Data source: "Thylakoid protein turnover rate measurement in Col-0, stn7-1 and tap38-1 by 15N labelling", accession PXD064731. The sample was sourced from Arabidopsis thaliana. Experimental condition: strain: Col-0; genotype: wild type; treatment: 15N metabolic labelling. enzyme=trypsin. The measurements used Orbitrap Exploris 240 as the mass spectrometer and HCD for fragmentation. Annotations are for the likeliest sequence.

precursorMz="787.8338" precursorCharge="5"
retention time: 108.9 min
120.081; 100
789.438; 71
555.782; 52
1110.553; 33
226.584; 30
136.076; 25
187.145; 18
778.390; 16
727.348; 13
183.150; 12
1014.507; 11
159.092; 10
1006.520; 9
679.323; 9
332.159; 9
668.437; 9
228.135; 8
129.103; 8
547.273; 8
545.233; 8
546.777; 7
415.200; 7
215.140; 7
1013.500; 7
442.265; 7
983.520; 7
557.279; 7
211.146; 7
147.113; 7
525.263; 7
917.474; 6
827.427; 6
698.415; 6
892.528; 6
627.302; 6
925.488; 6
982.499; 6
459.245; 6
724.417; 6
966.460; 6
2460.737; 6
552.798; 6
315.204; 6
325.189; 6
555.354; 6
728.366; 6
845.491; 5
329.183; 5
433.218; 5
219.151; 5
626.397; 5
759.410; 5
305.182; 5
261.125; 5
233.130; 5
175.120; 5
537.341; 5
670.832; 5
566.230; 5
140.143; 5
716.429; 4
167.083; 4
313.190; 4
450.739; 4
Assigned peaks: [(120.081, "immonium F"), (555.782, "y14^2"), (1110.553, "y14"), (136.076, "immonium Y"), (187.145, "a2"), (727.348, "internal-PYATFF"), (183.150, "internal-LP-CO"), (332.159, "internal-PYA"), (668.437, "b6"), (228.135, "y5-H2O^2"), (129.103, "y1-H2O"), (547.273, "y14-NH3^2"), (546.777, "y14-H2O^2"), (215.140, "b2"), (1013.500, "y13"), (442.265, "b4"), (211.146, "internal-LP"), (147.113, "y1"), (315.204, "y3"), (555.354, "b5"), (329.183, "b3"), (261.125, "internal-PY"), (233.130, "internal-PY-CO"), (537.341, "b5-H2O"), (566.230, "internal-PTGYM[Oxidation]")]
Match: TLNLLLLGALSLPTGYM[Oxidation]LVPYATFFVPPGTGGGGGGTPAK
Estimated confidence: 0.60
Competing matches: none in contention